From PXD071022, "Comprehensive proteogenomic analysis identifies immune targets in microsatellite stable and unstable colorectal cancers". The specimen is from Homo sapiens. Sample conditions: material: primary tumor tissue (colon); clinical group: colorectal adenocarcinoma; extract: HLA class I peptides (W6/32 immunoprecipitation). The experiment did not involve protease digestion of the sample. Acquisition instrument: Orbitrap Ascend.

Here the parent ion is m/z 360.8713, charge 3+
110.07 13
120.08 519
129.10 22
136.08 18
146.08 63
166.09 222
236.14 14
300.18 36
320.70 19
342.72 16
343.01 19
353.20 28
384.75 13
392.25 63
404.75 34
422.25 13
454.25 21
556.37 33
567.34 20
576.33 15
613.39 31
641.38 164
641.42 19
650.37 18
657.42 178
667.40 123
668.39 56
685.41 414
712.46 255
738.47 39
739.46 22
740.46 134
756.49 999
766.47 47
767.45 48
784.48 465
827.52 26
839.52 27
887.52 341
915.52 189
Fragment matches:
* 166.09 = y1 +F
* 236.14 = b4^2+
* 685.41 = b6 +LT
* 784.48 = b7 +V
* 915.52 = b8 +M
* 454.25 = b4-NH3
* 567.34 = b5-NH3
* 667.40 = b6-H2O
* 668.39 = b6-NH3
* 766.47 = b7-H2O
* 767.45 = b7-NH3
* 657.42 = a6
* 756.49 = a7
* 887.52 = a8
* 120.08 = Imm-F
First choice: RTRGLTVMF (prob. 99%)
Chemical formula: C47H81N15O12S
Precursor mass error: +1.0 ppm
Bonds covered: 4 of 8
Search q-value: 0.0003
Precursor neutral mass: 1079.592 Da
Residues whose order the peaks leave open: R1-G4, L5-T6